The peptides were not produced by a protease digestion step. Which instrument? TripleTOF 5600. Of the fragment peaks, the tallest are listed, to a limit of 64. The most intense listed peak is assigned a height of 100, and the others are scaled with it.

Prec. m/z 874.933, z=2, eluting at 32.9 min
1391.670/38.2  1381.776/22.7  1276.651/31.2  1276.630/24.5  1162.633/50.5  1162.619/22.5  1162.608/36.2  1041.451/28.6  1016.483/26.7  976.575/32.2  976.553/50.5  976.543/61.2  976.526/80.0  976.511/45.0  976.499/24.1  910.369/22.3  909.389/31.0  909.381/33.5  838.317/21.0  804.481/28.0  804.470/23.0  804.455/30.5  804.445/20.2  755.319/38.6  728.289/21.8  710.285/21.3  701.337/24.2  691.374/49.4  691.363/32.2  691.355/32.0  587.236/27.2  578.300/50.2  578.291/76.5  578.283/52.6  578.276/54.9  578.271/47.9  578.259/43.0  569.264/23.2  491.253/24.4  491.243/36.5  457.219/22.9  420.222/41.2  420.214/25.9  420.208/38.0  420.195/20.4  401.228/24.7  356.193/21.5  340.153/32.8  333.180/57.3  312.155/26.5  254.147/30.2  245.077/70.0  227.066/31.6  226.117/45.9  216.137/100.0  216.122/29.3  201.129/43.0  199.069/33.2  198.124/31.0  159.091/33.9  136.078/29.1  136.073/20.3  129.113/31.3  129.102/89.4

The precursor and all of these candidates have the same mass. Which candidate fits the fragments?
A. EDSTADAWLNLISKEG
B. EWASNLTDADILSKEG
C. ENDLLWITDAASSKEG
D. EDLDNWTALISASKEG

D
Matches among the b and y ions: 3 for A, 3 for B, 3 for C and 12 for D.

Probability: 99%
Fragment assignments:
immonium W 159.091
b(2)-H2O+ 227.066
b(2)+ 245.077
y(3)+ 333.180
b(3)-H2O+ 340.153
y(4)+ 420.208
y(5)+ 491.243
y(6)+ 578.276
b(5)+ 587.236
y(7)+ 691.363
y(8)+ 804.445
y(10)+ 976.526
b(9)-NH3+ 1041.451
y(11)+ 1162.608
y(12)+ 1276.651
y(13)+ 1391.670